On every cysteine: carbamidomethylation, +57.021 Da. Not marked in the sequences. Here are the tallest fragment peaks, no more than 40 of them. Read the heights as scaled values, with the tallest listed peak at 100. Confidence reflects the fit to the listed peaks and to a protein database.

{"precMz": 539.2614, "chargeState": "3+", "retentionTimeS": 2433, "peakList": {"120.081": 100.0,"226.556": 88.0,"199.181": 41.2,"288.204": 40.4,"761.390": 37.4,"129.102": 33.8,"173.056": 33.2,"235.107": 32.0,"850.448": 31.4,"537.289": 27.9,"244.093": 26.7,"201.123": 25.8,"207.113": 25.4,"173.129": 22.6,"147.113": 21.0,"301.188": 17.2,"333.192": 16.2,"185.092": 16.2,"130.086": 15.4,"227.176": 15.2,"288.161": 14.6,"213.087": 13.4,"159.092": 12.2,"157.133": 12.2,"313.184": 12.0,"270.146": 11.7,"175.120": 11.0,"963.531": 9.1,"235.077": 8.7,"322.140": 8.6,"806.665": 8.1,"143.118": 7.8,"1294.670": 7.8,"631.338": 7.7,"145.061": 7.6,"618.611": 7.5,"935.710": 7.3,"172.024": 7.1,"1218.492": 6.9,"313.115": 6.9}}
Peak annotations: y1 +R (175.120), y2 +I (288.204), y6 (761.390), y9^2 +PSK (537.289), b2 +DG (173.056), b3 +A (244.093), b4-H2O (313.115), a2 (145.061), PSK internal (313.184), imm. F (120.081)
Candidate peptides: {"DGASPDPSKPNFDIR": "90%"}
Calculated monoisotopic mass: 1614.7638 Da
Explained intensity: 35%
Cleavages seen: 6 of 14
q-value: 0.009
Protein match: Cleft lip and palate transmembrane 1 (FOMPIDRAFT_1141780, S8FQT0)
Position in protein: 74-88
Residues the ladder does not order: D1-G2, S4-D6, P7-K9, P10-D13

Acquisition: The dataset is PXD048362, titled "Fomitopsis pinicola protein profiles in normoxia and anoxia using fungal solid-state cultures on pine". The sample was taken from Fomitopsis pinicola. The protease used was trypsin. The measurements were made on Orbitrap Exploris 480.